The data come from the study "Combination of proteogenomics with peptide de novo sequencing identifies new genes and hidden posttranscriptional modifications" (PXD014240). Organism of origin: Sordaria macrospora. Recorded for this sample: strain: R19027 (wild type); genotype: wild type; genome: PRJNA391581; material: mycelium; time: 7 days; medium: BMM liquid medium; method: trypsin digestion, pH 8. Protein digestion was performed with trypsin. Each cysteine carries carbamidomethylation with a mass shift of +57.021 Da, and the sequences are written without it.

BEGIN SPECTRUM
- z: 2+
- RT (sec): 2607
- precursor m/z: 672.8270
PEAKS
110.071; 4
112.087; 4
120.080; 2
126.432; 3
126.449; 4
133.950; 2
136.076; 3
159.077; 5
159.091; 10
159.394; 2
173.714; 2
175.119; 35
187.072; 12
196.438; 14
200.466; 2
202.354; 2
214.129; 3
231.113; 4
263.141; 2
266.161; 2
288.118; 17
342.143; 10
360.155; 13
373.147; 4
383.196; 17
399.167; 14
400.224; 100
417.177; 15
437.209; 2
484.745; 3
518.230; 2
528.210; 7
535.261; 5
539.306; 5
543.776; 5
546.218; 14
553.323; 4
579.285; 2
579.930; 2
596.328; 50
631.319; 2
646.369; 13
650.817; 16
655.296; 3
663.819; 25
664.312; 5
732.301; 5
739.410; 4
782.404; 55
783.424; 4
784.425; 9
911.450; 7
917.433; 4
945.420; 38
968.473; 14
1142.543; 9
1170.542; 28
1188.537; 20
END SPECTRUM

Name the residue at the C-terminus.
Arginine [R].

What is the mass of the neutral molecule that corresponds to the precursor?
Subtract 1.00728 from the m/z and multiply the result by 2: 1343.639 Da.

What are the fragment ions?
175.12 = y1+, 543.78 = y9++, 360.16 = b3+, 417.18 = b4+, 546.22 = b5+, 732.30 = b6+, 945.42 = b8+, 1170.54 = b10+, 539.31 = y4-NH3+, 596.33 = y5-NH3+, 782.40 = y6-NH3+, 911.45 = y7-NH3+, 968.47 = y8-NH3+, 535.26 = y9-NH3++, 342.14 = b3-H2O+, 399.17 = b4-H2O+, 528.21 = b5-H2O+, 231.11 = a2+, 1142.54 = a10+, 663.82 = parent-H2O++, 664.31 = parent-NH3++, 159.08 = internal TG, 187.07 = internal GE, 214.13 = internal GR, 288.12 = internal TGE, 112.09 = immonium R-NH3, 120.08 = immonium F, 159.09 = immonium W

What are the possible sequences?
[Gln->pyro-Glu]-QFTGEWGRPQR (confident)

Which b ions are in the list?
b3, b4, b5, b6, b8 and b10.

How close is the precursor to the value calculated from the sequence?
Calculation gives m/z 672.8258, hence an error of +1.8 ppm.